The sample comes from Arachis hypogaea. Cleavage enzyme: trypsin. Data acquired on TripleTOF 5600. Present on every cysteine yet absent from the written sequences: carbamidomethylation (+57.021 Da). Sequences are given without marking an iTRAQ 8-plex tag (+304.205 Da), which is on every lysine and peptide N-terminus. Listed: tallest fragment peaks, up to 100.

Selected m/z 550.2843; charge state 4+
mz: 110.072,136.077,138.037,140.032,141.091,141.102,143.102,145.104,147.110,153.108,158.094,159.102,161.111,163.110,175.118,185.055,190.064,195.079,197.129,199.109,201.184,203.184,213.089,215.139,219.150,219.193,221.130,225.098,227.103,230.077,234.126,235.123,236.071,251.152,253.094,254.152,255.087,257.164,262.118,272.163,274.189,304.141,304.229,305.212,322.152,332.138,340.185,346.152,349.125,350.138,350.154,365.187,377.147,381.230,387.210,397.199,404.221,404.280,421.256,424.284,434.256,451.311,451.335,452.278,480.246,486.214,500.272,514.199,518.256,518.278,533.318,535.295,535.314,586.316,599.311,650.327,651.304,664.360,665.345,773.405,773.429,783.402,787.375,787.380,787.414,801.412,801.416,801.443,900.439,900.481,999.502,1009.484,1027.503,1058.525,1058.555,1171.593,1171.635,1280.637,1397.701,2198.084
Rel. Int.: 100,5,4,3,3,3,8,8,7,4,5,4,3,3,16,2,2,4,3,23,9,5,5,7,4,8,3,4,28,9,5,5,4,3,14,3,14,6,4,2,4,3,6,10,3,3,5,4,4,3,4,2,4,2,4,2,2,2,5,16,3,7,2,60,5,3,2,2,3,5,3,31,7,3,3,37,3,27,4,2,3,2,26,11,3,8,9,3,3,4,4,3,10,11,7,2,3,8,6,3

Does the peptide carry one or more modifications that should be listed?
None.

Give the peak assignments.
175.12 is y1, 274.19 is y2, 421.26 is y3, 535.30 is y4, 650.33 is y5, 787.38 is y6, 900.48 is y7, 1058.53 is y9, 1171.64 is y10, 586.32 is y10++, 1397.70 is y12, 452.28 is b1, 664.36 is b3, 801.42 is b4, 1027.50 is b6, 599.31 is b8++, 158.09 is y1-NH3, 257.16 is y2-NH3, 518.28 is y4-NH3, 783.40 is b4-H2O, 1280.64 is b9-H2O, 424.28 is a1, 197.13 is int TL-H2O, 215.14 is int TL, 225.10 is int DH-CO, 227.10 is int PE, 230.08 is int DN, 253.09 is int DH, 262.12 is int NF, 340.19 is int PEI, 377.15 is int DNF, 514.20 is int HDNF, 110.07 is H immonium, 305.21 is intact tag

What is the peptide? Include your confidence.
FPDHPEIGTLHDNFVR (confidence 99%)

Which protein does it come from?
Long-chain-fatty-acid--CoA ligase (Ahy_B05g078614, A0A444Z7I1), residues 72 to 87; number of other genes with the same peptide: 2.

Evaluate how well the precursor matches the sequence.
The calculated value is m/z 550.2879, and the resulting error is -6.5 ppm.

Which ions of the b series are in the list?
b1, b3, b4, b6 and b8.

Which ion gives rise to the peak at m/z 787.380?
m/z 787.380: y6, the last 6 residues (HDNFVR), charge 1+.